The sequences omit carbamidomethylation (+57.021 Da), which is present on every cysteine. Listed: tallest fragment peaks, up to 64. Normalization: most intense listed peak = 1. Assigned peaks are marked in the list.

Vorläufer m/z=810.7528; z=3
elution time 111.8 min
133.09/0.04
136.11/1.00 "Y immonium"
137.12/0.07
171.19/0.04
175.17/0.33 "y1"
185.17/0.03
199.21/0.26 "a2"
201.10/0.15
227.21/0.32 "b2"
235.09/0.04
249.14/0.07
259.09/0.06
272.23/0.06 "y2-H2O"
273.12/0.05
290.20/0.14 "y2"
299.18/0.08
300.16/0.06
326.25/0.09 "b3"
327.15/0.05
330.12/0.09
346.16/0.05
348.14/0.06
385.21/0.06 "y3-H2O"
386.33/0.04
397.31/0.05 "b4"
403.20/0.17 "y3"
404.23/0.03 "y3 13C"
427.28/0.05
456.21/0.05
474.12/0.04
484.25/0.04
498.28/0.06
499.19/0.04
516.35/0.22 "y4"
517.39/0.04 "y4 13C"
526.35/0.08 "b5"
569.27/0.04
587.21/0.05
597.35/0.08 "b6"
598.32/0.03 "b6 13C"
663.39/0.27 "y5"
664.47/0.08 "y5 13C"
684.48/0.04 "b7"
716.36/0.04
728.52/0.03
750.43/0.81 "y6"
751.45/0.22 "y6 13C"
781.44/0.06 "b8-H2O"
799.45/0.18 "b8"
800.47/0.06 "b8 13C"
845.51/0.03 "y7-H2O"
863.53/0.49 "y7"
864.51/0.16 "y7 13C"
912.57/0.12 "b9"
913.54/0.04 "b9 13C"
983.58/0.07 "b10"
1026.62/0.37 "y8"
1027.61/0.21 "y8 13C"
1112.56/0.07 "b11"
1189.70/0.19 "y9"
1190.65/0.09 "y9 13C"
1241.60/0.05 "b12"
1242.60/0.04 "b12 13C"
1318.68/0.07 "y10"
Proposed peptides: {"LLVAEASDIAEEYYISFLLDR": "99%"}
Molecular formula: C112H172N24O36; Calculated monoisotopic mass: 2429.2366 Da; Explained intensity: 83%; Cleavages seen: 19 of 20; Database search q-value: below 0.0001; Source protein: Succinate--CoA ligase [ADP-forming] subunit beta (sucC, A0R3M4); Protein positions: 88-108; Observed mass: 2429.237 Da; Order not shown by the fragments: none

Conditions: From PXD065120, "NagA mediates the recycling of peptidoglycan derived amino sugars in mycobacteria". Sample: Mycolicibacterium smegmatis. Recorded for this sample: material: whole cells; medium: Middlebrook 7H9; time: mid-exponential phase (OD600 0.8); genotype: wild type. The digest was prepared with trypsin. Spectrometer: Orbitrap Fusion. The fragment scans are low resolution (about ±0.5 m/z).